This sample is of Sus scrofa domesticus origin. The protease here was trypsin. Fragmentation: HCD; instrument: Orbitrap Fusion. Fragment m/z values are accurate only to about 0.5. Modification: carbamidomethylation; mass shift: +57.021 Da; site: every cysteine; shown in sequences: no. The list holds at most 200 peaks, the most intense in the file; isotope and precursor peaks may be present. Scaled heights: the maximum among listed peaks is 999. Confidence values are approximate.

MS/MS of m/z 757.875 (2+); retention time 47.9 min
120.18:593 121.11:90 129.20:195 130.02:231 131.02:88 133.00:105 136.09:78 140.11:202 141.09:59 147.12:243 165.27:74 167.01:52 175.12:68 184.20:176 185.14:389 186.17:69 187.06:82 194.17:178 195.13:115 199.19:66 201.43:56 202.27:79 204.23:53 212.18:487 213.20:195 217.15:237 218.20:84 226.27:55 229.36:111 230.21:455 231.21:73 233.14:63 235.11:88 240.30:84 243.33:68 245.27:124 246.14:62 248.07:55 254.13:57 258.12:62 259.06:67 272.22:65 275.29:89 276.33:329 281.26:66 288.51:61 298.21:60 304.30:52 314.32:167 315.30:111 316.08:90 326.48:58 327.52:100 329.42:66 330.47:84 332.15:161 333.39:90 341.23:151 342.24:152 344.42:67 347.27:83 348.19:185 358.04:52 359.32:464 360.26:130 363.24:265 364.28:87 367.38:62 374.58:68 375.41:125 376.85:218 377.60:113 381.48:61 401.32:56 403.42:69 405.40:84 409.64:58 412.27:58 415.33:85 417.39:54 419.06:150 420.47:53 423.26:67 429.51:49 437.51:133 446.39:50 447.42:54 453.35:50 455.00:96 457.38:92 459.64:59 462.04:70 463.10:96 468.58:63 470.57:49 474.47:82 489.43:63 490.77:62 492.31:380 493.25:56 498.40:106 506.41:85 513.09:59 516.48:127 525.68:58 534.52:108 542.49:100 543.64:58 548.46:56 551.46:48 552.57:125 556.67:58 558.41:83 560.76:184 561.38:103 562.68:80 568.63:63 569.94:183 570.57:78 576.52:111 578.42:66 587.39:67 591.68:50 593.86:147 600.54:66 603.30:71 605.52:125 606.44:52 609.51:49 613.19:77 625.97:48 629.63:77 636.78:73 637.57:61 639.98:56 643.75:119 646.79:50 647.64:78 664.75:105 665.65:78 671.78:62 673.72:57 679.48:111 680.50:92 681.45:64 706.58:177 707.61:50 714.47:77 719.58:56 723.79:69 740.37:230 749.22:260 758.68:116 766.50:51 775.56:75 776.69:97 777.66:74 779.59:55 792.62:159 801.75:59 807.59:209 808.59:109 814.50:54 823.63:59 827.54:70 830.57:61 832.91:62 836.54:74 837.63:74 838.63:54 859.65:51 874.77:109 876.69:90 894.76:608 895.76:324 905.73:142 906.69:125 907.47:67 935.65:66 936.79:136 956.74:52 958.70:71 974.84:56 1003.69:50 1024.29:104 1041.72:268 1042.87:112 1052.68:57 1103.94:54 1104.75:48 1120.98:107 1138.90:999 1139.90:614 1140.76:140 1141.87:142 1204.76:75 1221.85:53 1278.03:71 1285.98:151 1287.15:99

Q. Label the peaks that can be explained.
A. 1138.90 [y10]; 1139.90 [y10 13C]; 894.76 [y8]; 120.18 [immonium F]; 212.18 [b2-H2O]; 359.32 [b3-H2O]; 230.21 [b2]; 492.31 [y4]; 276.33 [y2]; 895.76 [y8 13C]; 1041.72 [y9]; 363.24 [y3]; 749.22 [precursor-H2O^2]; 147.12 [y1]; 807.59 [y7]; 129.20 [y1-H2O]; 569.94 [y10^2]; 706.58 [y6]; 605.52 [y5]; 1042.87 [y9 13C]; 808.59 [y7 13C]; 457.38 [b4-NH3]; 364.28 [y3 13C]; 474.47 [b4]; 202.27 [a2]; 493.25 [y4 13C]; 606.44 [y5 13C]; 446.39 [a4]; 707.61 [y6 13C]

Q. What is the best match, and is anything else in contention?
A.
#1 QTFPFSTTIESEK | 0.99